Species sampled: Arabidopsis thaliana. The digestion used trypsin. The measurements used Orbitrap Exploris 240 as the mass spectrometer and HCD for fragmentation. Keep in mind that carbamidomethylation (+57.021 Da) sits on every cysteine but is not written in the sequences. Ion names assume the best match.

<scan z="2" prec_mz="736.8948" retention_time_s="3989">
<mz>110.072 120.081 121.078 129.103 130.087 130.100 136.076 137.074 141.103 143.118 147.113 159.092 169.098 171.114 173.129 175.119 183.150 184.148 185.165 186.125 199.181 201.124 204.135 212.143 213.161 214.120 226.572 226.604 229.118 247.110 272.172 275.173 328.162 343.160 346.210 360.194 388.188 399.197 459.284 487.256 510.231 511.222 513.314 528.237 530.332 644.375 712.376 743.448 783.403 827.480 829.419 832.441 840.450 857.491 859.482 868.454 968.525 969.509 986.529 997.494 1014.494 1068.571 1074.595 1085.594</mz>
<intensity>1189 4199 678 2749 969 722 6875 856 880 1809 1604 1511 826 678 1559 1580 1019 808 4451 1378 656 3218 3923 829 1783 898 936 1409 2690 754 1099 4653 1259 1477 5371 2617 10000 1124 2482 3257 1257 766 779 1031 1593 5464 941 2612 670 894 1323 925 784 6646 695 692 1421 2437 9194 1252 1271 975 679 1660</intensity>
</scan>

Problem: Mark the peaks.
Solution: 147.113 (y1) | 204.135 (y2) | 275.173 (y3) | 346.210 (y4) | 530.332 (y6) | 644.375 (y7) | 743.448 (y8) | 857.491 (y9) | 986.529 (y10) | 1085.594 (y11) | 388.188 (b3) | 487.256 (b4) | 829.419 (b7) | 1014.494 (b9) | 129.103 (y1-H2O) | 130.087 (y1-NH3) | 186.125 (y2-H2O) | 968.525 (y10-H2O) | 969.509 (y10-NH3) | 1068.571 (y11-NH3) | 247.110 (a2) | 360.194 (a3) | 185.165 (int(LV-CO)) | 201.124 (int(VE-CO)) | 213.161 (int(LV)) | 214.120 (int(NV)) | 229.118 (int(VE)) | 328.162 (int(NVN)) | 343.160 (int(VEN)) | 399.197 (int(NVNA)) | 136.076 (imm Y)

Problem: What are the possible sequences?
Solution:
- [Gln->pyro-Glu]-QYLVENVNALAAGK (very high)

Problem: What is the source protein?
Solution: Thioredoxin-like protein HCF164, chloroplastic (HCF164, O23166), residues 218 to 231 (not unique: other genes encoding it, 1).

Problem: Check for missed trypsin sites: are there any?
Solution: Zero missed sites.

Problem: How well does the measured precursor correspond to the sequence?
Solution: From the calculated m/z, 736.8908, an error of +5.4 ppm follows.

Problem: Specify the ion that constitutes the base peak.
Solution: The peak at m/z 388.188 is the ion b3, which here means the first 3 residues (QYL), charge 1+.